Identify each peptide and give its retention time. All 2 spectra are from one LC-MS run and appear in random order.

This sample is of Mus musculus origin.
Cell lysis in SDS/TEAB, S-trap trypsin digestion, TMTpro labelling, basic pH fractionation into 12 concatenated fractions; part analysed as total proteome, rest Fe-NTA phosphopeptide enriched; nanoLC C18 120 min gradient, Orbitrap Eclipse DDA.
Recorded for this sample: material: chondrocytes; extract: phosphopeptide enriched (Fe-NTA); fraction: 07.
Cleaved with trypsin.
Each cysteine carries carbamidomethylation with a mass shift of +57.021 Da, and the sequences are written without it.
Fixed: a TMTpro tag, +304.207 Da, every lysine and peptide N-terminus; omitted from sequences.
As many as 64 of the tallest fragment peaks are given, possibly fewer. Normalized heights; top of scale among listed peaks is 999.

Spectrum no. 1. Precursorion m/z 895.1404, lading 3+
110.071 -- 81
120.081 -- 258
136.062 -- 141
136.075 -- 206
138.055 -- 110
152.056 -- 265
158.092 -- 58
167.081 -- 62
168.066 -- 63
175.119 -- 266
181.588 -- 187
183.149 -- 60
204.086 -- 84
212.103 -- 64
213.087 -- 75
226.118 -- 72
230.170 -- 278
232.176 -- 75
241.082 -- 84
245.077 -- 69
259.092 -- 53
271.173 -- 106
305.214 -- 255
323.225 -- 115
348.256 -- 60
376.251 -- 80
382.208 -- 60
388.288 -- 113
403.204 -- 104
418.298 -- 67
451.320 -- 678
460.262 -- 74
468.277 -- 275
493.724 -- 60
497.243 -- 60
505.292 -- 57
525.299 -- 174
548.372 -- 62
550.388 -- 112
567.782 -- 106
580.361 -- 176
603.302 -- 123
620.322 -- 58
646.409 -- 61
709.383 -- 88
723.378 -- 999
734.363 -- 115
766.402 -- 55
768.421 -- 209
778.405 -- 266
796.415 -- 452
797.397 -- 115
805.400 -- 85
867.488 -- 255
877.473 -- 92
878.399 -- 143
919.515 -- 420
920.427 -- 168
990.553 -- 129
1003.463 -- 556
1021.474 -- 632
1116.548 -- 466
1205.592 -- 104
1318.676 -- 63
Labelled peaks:
- 451.320: y1
- 580.361: y2
- 919.515: y5
- 460.262: y5++
- 990.553: y6
- 376.251: b1
- 505.292: b2
- 620.322: b3
- 734.363: b4
- 805.400: b5
- 920.427: b6
- 1021.474: b7
- 1205.592: b9
- 1318.676: b10
- 1003.463: b7-H2O
- 1116.548: b8-H2O
- 348.256: a1
- 120.081: immonium F
- 305.214: cleaved tag
Proposed peptide: AEDNADTLALVFEAPNQEK (secure, 99%)
Recorded at 107.8 min

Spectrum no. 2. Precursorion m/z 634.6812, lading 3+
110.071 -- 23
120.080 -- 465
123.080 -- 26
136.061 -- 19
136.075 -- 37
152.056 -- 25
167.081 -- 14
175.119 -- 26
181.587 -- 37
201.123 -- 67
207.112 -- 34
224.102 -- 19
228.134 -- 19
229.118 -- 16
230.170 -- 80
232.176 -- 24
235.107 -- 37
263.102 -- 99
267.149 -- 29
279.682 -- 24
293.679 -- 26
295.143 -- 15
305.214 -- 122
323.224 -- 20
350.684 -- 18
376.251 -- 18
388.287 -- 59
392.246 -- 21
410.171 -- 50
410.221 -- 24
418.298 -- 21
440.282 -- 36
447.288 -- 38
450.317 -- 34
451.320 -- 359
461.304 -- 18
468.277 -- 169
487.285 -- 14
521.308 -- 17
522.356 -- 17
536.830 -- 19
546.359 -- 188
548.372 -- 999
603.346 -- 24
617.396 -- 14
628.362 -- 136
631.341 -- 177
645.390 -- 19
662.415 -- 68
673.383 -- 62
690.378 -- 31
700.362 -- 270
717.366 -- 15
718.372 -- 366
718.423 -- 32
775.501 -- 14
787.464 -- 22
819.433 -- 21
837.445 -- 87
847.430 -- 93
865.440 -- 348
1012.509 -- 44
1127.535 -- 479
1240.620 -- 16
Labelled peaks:
- 451.320: y1
- 548.372: y2
- 662.415: y3
- 775.501: y4
- 468.277: b1
- 631.341: b2
- 718.372: b3
- 865.440: b4
- 1012.509: b5
- 1127.535: b6
- 1240.620: b7
- 645.390: y3-NH3
- 700.362: b3-H2O
- 847.430: b4-H2O
- 440.282: a1
- 603.346: a2
- 690.378: a3
- 837.445: a4
- 201.123: DL-CO internal
- 207.112: SF-CO internal
- 228.134: LN internal
- 229.118: DL internal
- 235.107: SF internal
- 263.102: FD internal
- 267.149: FF-CO internal
- 295.143: FF internal
- 410.171: FFD internal
- 120.080: immonium F
- 136.075: immonium Y
- 305.214: cleaved tag
Proposed peptide: YYSFFDLNPK (secure, 99%)
Recorded at 110.6 min